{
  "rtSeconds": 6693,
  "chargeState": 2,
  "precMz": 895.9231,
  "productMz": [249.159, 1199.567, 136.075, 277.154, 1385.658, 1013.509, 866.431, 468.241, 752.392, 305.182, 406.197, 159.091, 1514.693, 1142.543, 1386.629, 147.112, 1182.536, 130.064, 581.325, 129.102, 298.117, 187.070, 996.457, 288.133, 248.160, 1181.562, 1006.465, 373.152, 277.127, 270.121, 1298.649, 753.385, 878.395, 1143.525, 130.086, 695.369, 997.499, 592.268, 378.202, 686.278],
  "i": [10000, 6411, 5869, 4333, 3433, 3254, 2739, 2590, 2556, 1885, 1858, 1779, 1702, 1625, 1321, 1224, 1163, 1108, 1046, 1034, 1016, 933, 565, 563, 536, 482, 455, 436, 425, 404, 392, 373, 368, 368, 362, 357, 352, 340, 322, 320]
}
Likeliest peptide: YIEWGEFNGNLYGTK
P(correct): 99%
Molecular formula: C84H115N19O25
Monoisotopic mass: 1789.8312 Da
Mass error: +0.3 ppm
Species: Mytilus edulis
Order not fixed by the main ion series: Y1-I2
Fragment matches:
a2: 249.159
y11: 1199.567
imm Y: 136.075
b2: 277.154
y12: 1385.658
y9: 1013.509
y8: 866.431
y4: 468.241
y7: 752.392
y3: 305.182
b3: 406.197
imm W: 159.091
y13: 1514.693
y10: 1142.543
y1: 147.112
y11-NH3: 1182.536
y5: 581.325
y1-H2O: 129.102
GE internal: 187.070
y2: 248.160
y11-H2O: 1181.562
EWG internal: 373.152
y1-NH3: 130.086
y6: 695.369
b4: 592.268
a3: 378.202

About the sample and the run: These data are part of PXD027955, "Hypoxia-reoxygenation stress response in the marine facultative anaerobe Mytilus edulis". The sample was prepared from Mytilus edulis. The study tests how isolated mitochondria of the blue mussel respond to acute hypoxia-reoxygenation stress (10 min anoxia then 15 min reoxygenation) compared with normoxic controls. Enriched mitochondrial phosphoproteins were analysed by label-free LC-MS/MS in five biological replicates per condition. Recorded for this sample: material: digestive gland mitochondria; extract: phosphoprotein enrichment; treatment: hypoxia-reoxygenation (10 min anoxia, 15 min reoxygenation). Proteins were subjected to digestion with trypsin. Measurements were performed with Q Exactive as the instrument.